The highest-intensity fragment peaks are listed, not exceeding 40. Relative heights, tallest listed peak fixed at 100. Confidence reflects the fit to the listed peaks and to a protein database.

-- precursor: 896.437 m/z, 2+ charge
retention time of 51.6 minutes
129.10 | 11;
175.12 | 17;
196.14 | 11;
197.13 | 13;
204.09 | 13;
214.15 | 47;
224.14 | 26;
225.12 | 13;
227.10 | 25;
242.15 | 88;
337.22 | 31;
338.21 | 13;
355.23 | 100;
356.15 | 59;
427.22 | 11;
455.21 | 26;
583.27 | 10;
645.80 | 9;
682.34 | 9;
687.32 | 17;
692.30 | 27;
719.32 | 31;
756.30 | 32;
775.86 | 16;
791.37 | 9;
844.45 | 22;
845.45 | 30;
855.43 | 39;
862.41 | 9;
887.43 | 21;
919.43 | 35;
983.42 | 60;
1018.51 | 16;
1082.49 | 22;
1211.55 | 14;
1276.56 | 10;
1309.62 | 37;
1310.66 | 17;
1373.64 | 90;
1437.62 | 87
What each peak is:
mz,ion
175.12,y1
214.15,a2
224.14,b2-18
225.12,b2-17
227.10,internal PE
242.15,b2
337.22,b3-18
338.21,b3-17
355.23,b3
356.15,internal PEE
455.21,internal PEEV
583.27,internal PEEVGA
687.32,y13-64(2+)
692.30,y6-64
719.32,y13(2+)
756.30,y6
775.86,y14(2+)
791.37,y7-64
862.41,y8-64
887.43,precursor-18(2+)
919.43,y9-64
983.42,y9
1082.49,y10
1211.55,y11
1373.64,y13-64
1437.62,y13
Top hit: QLLPEEVGAVGM(+15.99)ETM(+15.99)R
How sure: 0.90
Modified residues: oxidation on M12 and oxidation on M15; Chemical formula: C74H126N20O27S2; Share of listed intensity explained: 79%; Bond coverage: 7 of 15; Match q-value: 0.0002; Protein: Probable D-lactate dehydrogenase, mitochondrial (LDHD, A0AAA9SMC1); Residues: 477-492; Species: Bos taurus; Observed mass: 1790.859 Da

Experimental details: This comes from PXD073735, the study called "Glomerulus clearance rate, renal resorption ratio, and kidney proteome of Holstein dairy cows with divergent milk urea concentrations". The sample was sourced from Bos taurus. The sample: strain: German Holstein; material: kidney cortex and medulla; medium: total mixed ration, 15% crude protein. Proteolysis was carried out with trypsin. The data come from Q Exactive HF.